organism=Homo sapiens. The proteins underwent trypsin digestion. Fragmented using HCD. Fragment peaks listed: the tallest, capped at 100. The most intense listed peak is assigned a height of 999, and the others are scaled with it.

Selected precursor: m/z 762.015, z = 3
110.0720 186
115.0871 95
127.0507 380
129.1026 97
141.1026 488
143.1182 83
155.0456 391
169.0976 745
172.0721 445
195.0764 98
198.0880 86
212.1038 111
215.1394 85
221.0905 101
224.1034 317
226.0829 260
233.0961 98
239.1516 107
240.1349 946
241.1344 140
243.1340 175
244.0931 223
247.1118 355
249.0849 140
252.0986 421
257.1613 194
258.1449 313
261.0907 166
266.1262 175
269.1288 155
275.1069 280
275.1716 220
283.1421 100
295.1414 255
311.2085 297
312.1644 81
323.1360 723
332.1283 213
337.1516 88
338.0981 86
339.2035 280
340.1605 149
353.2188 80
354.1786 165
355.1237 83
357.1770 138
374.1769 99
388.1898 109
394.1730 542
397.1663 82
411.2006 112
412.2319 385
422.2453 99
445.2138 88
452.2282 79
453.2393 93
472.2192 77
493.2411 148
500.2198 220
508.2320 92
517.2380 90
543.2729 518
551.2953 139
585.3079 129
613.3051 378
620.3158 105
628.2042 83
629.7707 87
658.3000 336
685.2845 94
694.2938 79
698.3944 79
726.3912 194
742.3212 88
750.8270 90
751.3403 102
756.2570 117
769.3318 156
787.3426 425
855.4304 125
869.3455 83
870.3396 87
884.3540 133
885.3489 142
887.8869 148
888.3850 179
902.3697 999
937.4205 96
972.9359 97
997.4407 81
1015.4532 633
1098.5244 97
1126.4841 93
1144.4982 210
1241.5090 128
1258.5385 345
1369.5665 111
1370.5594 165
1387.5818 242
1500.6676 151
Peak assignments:
imm(H): 110.0720
y1-H2O: 129.1026
PA-CO internal: 141.1026
b2-NH3: 155.0456
PA internal: 169.0976
b2: 172.0721
NP internal: 212.1038
LE-CO internal: 215.1394
EN-H2O internal: 226.0829
PAA internal: 240.1349
LE internal: 243.1340
EN internal: 244.0931
b3-NH3: 252.0986
y2-H2O: 257.1613
y2-NH3: 258.1449
HQ internal: 266.1262
y2: 275.1716
NPA internal: 283.1421
b4-NH3: 323.1360
PAAV internal: 339.2035
b4: 340.1605
NPAA internal: 354.1786
LEN internal: 357.1770
y6++: 394.1730
MHQ internal: 397.1663
b5: 411.2006
y3: 412.2319
b6-NH3: 493.2411
y8++: 508.2320
y4: 543.2729
y10++: 629.7707
y5: 658.3000
y11-H2O++: 685.2845
y11++: 694.2938
y12-NH3++: 742.3212
y6-H2O: 769.3318
y6: 787.3426
y7-H2O: 884.3540
y7-NH3: 885.3489
y7: 902.3697
y8-H2O: 997.4407
y8: 1015.4532
y9-H2O: 1126.4841
y9: 1144.4982
y10-NH3: 1241.5090
y10: 1258.5385
y11-H2O: 1369.5665
y11-NH3: 1370.5594
y11: 1387.5818
y12: 1500.6676
Putative peptide: GNPAAVC[Carbamidomethyl]LLENELDEDMHQK picked at isotope +1 (0.85)
Modified residues: carbamidomethylation on C7; Molecular formula: C94H151N27O35S2; Theoretical neutral mass: 2282.0307 Da; Bonds covered: 14 of 19; Organism: Homo sapiens; Residues the ladder does not order: G1-N2, P3-A4, V6-L8, Q19-K20